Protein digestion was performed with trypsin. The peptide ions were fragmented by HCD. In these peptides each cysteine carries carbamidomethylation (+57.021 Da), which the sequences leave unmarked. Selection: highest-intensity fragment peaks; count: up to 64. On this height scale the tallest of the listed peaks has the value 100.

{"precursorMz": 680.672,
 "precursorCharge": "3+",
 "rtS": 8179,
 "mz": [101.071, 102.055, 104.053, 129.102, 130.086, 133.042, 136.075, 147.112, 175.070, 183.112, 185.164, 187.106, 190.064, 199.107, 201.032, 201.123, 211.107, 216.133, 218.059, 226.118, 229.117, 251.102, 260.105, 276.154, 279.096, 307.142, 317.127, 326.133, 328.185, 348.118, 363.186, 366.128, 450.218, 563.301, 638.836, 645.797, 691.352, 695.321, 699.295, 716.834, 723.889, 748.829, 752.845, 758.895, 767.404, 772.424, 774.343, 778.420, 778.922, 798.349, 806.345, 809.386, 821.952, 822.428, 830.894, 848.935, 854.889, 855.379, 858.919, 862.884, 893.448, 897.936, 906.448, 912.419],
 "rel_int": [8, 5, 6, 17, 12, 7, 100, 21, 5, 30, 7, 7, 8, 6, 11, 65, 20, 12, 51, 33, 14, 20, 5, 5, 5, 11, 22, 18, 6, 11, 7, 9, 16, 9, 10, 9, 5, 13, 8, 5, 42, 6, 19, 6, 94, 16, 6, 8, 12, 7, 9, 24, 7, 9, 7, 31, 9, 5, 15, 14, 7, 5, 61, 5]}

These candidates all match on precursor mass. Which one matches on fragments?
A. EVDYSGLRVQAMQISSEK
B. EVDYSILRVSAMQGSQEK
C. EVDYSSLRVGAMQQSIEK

A fits best. The matched b and y ions number 11 for A, 7 for B and 7 for C.

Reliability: near certain, 99%
Fragment ions:
y1	147.11
y2	276.15
y3	363.19
y4	450.22
y5	563.30
y11++	638.84
y13++	723.89
y14++	767.40
y15++	848.94
y16++	906.45
b2	229.12
y1-H2O	129.10
y1-NH3	130.09
y14-NH3++	758.90
y16-NH3++	897.94
b2-H2O	211.11
b3-H2O	326.13
b15-NH3++	830.89
a1	102.06
a2	201.12
int SS	175.07
int YS	251.10
int MQ	260.11
int DY	279.10
int DYS-H2O	348.12
int DYS	366.13
imm. Q	101.07
imm. M	104.05
imm. Y	136.08